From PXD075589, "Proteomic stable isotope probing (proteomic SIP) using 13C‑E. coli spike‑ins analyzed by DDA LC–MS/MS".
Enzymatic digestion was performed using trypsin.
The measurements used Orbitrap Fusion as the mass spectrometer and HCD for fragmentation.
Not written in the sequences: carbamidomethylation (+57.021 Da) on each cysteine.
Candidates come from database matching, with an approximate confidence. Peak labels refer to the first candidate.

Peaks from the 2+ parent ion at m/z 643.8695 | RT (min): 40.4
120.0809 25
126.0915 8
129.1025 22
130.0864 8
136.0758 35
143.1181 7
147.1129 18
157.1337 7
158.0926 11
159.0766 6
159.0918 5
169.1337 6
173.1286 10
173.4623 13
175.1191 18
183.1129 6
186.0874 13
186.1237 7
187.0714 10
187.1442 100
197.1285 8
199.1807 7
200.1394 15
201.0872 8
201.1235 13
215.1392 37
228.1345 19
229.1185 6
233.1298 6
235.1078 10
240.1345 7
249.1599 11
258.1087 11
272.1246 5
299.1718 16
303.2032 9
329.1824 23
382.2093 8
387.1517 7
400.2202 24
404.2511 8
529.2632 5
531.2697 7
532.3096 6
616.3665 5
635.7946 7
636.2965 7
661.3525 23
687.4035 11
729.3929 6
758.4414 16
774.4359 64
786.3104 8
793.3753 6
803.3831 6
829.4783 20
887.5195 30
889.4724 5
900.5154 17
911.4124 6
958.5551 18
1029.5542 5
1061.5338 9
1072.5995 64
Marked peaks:
y1-H2O	129.1025
y1-NH3	130.0864
y1	147.1129
int. NA-CO	158.0926
int. TG	159.0766
int. NA	186.0874
a2	187.1442
b2-H2O	197.1285
int. IN-CO	200.1394
b2	215.1392
int. IN	228.1345
int. EQ	258.1087
int. INA	299.1718
y3	303.2032
b3	329.1824
b4-H2O	382.2093
b4	400.2202
y4	404.2511
y5	532.3096
y6	661.3525
y7	774.4359
y8	887.5195
y9	958.5551
y10	1072.5995
Proposed sequence: TINAIIEQTGVK (99%)
Elemental formula: C56H99N15O19
Backbone bonds with an ion: 9 of 11
Observed mass: 1285.724 Da
Order taken from the database: T1-I2, G10-V11